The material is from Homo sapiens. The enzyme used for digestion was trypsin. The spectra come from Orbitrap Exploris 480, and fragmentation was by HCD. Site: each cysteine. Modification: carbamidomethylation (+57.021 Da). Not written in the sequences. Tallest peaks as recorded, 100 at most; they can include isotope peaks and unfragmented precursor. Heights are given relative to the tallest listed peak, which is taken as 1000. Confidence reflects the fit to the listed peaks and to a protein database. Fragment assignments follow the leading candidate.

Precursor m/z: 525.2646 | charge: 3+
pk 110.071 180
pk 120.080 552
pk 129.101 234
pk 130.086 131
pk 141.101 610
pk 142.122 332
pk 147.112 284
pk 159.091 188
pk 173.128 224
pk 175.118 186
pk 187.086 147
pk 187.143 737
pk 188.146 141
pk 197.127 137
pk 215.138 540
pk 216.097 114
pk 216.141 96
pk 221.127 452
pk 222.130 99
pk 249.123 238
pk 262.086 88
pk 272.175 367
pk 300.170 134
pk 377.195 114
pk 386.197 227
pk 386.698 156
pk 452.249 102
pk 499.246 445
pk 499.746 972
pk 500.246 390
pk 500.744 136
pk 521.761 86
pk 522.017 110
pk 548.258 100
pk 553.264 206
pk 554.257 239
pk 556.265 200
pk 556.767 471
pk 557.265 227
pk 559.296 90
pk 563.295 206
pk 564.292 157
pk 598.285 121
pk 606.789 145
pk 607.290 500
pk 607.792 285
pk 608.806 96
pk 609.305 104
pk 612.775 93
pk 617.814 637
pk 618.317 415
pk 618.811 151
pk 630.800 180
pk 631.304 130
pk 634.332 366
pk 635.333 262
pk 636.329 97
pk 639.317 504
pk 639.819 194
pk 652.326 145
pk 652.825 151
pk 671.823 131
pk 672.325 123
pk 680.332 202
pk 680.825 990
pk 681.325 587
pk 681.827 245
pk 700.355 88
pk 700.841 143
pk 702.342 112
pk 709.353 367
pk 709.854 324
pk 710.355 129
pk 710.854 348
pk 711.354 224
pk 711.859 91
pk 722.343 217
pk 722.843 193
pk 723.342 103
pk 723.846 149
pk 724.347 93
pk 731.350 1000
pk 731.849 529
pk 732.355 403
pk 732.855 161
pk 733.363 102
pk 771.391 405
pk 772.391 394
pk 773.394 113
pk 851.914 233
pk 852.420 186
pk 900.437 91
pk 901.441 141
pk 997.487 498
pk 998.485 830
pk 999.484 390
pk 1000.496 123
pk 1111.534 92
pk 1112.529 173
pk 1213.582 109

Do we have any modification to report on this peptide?
No, none.

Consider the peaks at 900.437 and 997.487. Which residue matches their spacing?
The residue matching the gap of 97.050 is proline (P), residue mass 97.053.

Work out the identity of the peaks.
y1 +R (175.118) | y3 +AM (377.195) | y5 +SV (563.295) | y6 +A (634.332) | y7 +H (771.391) | y7^2 (386.197) | y8 +E (900.437) | y9 +P (997.487) | y9^2 (499.246) | y10 +N (1111.534) | y10^2 (556.265) | y11^2 +T (606.789) | y12^2 +F (680.332) | b2 +IT (215.138) | y11-NH3^2 (598.285) | y13-NH3^2 (722.343) | b2-H2O (197.127) | a2 (187.143) | Imm-H (110.071) | Imm-F (120.080) | a2+i (188.146) | b2+i (216.141) | y7^2+i (386.698) | y6+i (635.333) | y13-NH3^2+i (722.843) | y13-NH3^2+2i (723.342) | y13-NH3^2+3i (723.846) | y7+i (772.391) | y7+2i (773.394)

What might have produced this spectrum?
ITFTNPEHASVAMR
Confidence in the match: confident
Other contenders: -

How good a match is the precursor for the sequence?
m/z (calc) = 525.2646; error = +0.1 ppm.

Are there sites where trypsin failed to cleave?
Count: 0.

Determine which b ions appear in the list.
b2.